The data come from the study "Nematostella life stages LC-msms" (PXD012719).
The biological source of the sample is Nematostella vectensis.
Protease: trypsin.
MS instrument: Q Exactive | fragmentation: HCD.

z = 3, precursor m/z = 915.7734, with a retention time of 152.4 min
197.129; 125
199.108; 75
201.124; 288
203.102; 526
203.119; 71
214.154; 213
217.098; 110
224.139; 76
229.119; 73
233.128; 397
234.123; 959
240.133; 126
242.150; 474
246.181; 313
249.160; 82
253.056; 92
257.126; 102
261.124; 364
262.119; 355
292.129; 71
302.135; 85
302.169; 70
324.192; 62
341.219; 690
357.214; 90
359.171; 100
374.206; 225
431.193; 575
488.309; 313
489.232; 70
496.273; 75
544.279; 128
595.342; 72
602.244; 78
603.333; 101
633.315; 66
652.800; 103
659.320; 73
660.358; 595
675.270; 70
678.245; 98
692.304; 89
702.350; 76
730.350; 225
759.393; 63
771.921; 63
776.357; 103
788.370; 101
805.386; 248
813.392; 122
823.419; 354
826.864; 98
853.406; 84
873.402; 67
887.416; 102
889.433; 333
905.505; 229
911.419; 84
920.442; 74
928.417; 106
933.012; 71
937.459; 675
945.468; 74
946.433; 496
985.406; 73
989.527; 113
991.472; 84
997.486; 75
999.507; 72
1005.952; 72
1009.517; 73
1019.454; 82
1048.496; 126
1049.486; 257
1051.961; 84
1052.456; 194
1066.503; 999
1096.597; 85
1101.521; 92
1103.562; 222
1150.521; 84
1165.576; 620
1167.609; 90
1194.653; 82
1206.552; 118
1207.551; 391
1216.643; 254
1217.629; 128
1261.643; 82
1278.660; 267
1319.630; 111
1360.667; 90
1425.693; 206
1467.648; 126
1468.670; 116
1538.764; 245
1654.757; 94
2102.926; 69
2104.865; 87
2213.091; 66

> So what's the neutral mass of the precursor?
2744.298 Da, i.e. (m/z − 1.00728) × 3.

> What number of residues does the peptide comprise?
It contains 23 residues.

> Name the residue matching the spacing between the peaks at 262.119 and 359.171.
Gap: 97.052 | Match: proline (P) | Residue mass: 97.053

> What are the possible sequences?
NFPAFDLWTDPYLVENYGDLEVK (confident)

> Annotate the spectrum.
y2 +VK = 246.181, y4 +LE = 488.309, y5 +D = 603.333, y5++ = 302.169, y6 +G = 660.358, y7 +Y = 823.419, y8 +N = 937.459, y9 +E = 1066.503, y10 +V = 1165.576, y11 +L = 1278.660, y13 +PY = 1538.764, b2 +NF = 262.119, b3 +P = 359.171, b6 +AFD = 692.304, b7 +L = 805.386, b8 +W = 991.472, b10 +TD = 1207.551, b12 +PY = 1467.648, y3-H2O = 357.214, y8-NH3 = 920.442, y9-H2O = 1048.496, y9-NH3 = 1049.486, y11-NH3 = 1261.643, b6-NH3 = 675.270, b7-NH3 = 788.370, a2 = 234.123, internal DL-CO = 201.124, internal DL = 229.119, internal PY-CO = 233.128, internal PY = 261.124, internal PYL = 374.206, internal PAFD = 431.193, internal DPYL = 489.232, internal PAFDL = 544.279

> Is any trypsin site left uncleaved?
None.

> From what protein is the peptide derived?
JmjC domain-containing protein (NEMVEDRAFT_v1g244906, A7SFI3), residues 73 to 95.